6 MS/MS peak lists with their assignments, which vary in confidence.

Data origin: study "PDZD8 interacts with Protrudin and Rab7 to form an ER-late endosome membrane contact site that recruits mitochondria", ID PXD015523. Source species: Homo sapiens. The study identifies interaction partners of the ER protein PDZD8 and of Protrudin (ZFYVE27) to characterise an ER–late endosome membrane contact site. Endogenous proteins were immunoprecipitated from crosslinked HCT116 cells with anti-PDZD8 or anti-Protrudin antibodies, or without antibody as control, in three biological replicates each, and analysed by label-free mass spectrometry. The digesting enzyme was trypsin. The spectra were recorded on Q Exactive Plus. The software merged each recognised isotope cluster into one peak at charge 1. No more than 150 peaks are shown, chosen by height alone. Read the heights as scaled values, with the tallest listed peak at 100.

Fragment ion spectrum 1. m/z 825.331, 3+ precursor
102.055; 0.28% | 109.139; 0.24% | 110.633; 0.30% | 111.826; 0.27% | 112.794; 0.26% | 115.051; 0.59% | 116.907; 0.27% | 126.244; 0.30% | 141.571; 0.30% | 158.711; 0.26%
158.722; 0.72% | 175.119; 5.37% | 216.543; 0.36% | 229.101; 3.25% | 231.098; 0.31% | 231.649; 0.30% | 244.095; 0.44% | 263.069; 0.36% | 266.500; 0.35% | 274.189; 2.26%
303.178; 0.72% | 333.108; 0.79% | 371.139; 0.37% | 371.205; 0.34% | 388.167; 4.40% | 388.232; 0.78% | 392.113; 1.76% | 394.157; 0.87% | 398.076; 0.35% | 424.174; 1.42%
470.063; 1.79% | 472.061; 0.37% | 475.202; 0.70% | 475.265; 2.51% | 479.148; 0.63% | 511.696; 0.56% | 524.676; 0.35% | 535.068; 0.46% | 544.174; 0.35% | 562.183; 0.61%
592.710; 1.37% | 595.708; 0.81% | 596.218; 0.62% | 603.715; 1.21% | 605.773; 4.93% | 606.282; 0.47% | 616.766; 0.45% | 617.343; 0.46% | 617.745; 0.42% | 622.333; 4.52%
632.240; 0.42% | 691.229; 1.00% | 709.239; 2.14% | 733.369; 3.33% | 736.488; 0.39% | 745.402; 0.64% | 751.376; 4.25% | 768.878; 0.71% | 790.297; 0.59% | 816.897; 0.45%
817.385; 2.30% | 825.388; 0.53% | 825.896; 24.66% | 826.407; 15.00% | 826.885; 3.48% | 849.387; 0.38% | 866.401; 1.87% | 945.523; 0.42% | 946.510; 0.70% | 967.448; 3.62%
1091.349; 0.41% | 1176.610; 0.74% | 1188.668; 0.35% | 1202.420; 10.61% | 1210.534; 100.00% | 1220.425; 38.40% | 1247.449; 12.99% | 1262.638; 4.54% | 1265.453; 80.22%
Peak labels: 175.119 -> y1 +R | 274.189 -> y2 +V | 817.385 -> y7-H2O | 102.055 -> imm(E)
First choice: NNEEAEDYDDDLTDSEMDVVR (60%)

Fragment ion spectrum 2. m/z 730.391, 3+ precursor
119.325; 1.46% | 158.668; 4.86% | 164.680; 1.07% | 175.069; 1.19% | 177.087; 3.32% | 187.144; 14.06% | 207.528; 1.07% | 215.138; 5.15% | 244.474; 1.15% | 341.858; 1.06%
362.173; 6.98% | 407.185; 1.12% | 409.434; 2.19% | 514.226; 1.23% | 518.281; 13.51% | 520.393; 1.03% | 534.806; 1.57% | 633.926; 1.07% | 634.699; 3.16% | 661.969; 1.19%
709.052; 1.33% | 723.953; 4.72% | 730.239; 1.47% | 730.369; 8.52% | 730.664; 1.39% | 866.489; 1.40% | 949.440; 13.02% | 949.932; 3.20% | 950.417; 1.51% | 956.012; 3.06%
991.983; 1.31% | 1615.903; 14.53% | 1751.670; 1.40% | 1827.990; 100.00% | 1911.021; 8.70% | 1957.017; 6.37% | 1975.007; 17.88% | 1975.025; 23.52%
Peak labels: 1615.903 -> y15 | 1827.990 -> y17 +PD | 1975.025 -> y18 +M[Oxidation] | 215.138 -> b2 +TI | 362.173 -> b3 +M[Oxidation] | 1911.021 -> y18-CH4SO | 1957.017 -> y18-H2O | 187.144 -> a2 | 709.052 -> p-CH4SO^3
First choice: TIM[Oxidation]PDGTIVTTVTTVQSRPR (60%)

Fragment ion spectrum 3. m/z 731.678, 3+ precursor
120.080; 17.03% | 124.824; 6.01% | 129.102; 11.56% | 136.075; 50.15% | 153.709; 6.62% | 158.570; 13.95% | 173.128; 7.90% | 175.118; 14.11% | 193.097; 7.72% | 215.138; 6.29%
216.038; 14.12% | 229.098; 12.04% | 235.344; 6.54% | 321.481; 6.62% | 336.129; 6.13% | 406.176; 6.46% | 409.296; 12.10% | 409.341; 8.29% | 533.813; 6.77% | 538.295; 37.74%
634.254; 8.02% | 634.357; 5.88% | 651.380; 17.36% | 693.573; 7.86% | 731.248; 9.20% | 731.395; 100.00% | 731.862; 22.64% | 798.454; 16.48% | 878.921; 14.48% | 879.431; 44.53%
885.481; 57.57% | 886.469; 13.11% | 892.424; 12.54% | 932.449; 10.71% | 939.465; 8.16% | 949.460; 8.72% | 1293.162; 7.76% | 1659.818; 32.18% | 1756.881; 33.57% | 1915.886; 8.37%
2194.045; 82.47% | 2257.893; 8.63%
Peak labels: 175.118 -> y1 +R | 538.295 -> y4 +SLY | 651.380 -> y5 +L | 798.454 -> y6 +F | 885.481 -> y7 +S | 1915.886 -> y17 | 634.357 -> y5-NH3 | 949.460 -> y17-H2O^2 | 193.097 -> a2 | 120.080 -> imm(F) | 136.075 -> imm(Y)
First choice: GYGIC[Carbamidomethyl]HGTAGNGYSFLSLYR (90%)

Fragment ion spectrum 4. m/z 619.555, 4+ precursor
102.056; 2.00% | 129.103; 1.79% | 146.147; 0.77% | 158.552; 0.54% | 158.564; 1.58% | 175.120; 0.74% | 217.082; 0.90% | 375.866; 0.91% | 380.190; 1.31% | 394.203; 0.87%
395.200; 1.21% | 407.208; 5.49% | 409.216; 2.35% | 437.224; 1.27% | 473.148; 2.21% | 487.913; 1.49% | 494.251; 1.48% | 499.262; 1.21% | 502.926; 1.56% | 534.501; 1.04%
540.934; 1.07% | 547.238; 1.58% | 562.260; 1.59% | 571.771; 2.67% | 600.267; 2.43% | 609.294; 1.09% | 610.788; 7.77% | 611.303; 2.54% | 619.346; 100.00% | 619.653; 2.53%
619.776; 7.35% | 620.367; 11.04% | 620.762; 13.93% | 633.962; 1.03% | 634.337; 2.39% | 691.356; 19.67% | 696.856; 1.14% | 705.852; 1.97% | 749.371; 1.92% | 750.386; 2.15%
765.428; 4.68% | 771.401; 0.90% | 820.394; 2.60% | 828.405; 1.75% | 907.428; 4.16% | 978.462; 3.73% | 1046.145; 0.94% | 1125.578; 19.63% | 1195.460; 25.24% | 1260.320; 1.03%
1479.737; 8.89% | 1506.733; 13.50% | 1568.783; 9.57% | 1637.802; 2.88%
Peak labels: 175.120 -> y1 +R | 407.208 -> y3 +MT | 634.337 -> y6 +GGL | 691.356 -> y7 +G | 820.394 -> y8 +E | 907.428 -> y9 +S | 978.462 -> y10 +A | 499.262 -> b8^2 | 1125.578 -> b9 +Q | 375.866 -> b9^3 | 437.224 -> b11^3 +PS | 705.852 -> b12^2 +T | 749.371 -> b13^2 +S | 1568.783 -> b14 +A | 828.405 -> b15^2 +S | 696.856 -> b12-H2O^2 | 1479.737 -> b13-H2O | 1637.802 -> b15-H2O | 217.082 -> int SE | 102.056 -> imm(E)
First choice: RREEGQLQQPSTSASEGGGLMTR (99%)

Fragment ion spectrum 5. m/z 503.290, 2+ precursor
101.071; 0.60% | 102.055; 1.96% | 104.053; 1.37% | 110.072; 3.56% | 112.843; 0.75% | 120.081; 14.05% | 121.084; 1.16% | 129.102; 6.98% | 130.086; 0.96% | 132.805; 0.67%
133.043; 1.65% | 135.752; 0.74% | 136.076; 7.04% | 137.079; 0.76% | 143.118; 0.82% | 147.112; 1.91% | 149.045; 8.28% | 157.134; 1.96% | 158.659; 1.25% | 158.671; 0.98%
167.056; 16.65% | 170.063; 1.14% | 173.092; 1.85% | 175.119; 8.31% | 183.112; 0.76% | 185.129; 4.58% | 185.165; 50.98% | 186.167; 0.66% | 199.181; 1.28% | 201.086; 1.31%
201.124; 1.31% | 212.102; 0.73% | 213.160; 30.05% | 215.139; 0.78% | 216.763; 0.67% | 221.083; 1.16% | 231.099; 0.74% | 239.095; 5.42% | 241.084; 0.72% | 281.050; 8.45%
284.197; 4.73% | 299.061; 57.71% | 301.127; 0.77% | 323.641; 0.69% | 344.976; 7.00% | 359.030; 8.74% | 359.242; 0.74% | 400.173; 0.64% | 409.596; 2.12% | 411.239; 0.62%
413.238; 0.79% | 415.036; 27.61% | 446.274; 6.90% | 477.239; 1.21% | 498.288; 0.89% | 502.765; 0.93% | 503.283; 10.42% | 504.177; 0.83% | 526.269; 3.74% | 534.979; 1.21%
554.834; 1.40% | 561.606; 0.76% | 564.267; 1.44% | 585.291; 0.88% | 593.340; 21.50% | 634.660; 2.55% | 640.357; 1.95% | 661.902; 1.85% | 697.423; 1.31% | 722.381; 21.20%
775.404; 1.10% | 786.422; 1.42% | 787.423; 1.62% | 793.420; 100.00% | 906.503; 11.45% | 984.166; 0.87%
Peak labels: 175.119 -> y1 +R | 359.242 -> y3 +AI | 446.274 -> y4 +S | 593.340 -> y5 +F | 722.381 -> y6 +E | 793.420 -> y7 +A | 906.503 -> y8 +L | 213.160 -> b2 +VL | 284.197 -> b3 +A | 413.238 -> b4 +E | 775.404 -> y7-H2O | 185.165 -> a2 | 157.134 -> int LA-CO | 173.092 -> int AE-CO | 185.129 -> int LA | 201.086 -> int AE | 102.055 -> imm(E) | 120.081 -> imm(F) | 121.084 -> imm(F) isotope | 186.167 -> a2 isotope
First choice: VLAEFSAIR (99%)

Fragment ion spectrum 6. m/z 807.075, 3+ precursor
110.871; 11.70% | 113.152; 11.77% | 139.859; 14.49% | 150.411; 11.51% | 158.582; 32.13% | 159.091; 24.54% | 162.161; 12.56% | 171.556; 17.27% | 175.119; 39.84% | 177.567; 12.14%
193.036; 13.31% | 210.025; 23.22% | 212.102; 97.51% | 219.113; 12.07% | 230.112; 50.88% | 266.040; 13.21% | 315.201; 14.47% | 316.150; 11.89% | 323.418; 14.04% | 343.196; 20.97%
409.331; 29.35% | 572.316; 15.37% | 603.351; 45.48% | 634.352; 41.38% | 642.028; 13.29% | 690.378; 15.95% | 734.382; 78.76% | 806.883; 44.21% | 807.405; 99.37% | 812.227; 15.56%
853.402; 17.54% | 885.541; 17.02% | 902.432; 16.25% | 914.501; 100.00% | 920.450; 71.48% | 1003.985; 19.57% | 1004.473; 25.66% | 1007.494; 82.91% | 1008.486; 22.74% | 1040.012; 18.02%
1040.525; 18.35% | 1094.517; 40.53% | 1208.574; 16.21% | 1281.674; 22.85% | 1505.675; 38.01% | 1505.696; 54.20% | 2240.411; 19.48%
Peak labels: 175.119 -> y1 +R | 603.351 -> y5 | 734.382 -> y6 +M | 920.450 -> y7 +W | 1007.494 -> y8 +S | 1094.517 -> y9 +S | 1208.574 -> y10 +N | 1505.696 -> y13 +PEA | 230.112 -> b3 +ASA | 343.196 -> b4 +L | 914.501 -> b9 | 902.432 -> y7-H2O | 212.102 -> b3-H2O | 315.201 -> a4 | 316.150 -> int DTV | 159.091 -> imm(W)
First choice: ASALAC[Carbamidomethyl]LKVPEANSSWMDTVIR (90%)